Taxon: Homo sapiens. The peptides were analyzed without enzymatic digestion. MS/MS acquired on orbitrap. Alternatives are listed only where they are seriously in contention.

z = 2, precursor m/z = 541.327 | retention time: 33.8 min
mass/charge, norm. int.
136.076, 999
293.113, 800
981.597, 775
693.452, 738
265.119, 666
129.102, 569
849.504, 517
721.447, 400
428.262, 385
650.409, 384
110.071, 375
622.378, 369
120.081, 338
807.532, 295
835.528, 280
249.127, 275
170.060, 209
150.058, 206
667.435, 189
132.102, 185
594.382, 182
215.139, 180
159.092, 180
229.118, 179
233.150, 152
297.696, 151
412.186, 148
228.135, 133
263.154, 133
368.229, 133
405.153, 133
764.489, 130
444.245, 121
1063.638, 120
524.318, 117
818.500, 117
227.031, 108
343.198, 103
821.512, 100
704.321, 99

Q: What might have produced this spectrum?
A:
#1 KRHSLVQTL: confident, 99%

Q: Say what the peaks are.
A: 110.071 -> immonium H, 132.102 -> y1, 215.139 -> y2-H2O, 233.150 -> y2, 343.198 -> y3-H2O, 594.382 -> a5, 622.378 -> b5, 693.452 -> a6, 721.447 -> b6, 821.512 -> a7, 849.504 -> b7

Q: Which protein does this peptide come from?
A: ATP-binding cassette sub-family A member 2 (ABCA2, Q9BZC7), residues 1115 to 1123.